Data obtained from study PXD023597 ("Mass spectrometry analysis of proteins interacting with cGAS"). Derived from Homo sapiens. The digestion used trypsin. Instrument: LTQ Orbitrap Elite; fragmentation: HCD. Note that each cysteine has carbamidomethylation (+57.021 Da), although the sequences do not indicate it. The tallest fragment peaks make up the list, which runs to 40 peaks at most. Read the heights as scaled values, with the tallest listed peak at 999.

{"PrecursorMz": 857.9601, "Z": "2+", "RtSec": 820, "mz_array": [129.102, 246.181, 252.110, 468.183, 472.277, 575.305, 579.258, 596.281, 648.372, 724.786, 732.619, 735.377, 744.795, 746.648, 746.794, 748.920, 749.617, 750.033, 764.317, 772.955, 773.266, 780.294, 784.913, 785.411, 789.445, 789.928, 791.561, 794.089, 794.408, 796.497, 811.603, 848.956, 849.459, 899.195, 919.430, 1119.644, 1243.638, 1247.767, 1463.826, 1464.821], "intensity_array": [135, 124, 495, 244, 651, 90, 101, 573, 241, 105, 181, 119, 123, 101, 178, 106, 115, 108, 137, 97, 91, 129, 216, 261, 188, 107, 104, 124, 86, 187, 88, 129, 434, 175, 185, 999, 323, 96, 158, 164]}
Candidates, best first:
#1 HNSEKPPEPVKPEVK 99%
Mods: none; Chemical formula: C76H123N21O24; Monoisotopic mass: 1713.9050 Da; Precursor mass error: +0.4 ppm; Backbone bonds with an ion: 8 of 14; Protein match: Cysteine and histidine-rich domain-containing protein 1 (CHORDC1, Q9UHD1); Protein's organism: Homo sapiens; Precursor neutral mass: 1713.906 Da; Order taken from the database: S3-E4, P6-E8, P9-K11, P12-E13
Fragment annotation: y1-H2O 129.102 | y2 246.181 | b2 252.110 | b4 468.183 | y4 472.277 | b5-NH3 579.258 | b5 596.281 | int. PPEPVK 648.372 | b13^2+ 735.377 | b14^2+ 784.913 | b14^2+ M+1 785.411 | y14^2+ 789.445 | y7 796.497 | p-H2O^2+ 848.956 | p-NH3^2+ 849.459 | b8 919.430 | y10 1119.644 | b11 1243.638 | y13 1463.826 | y13 M+1 1464.821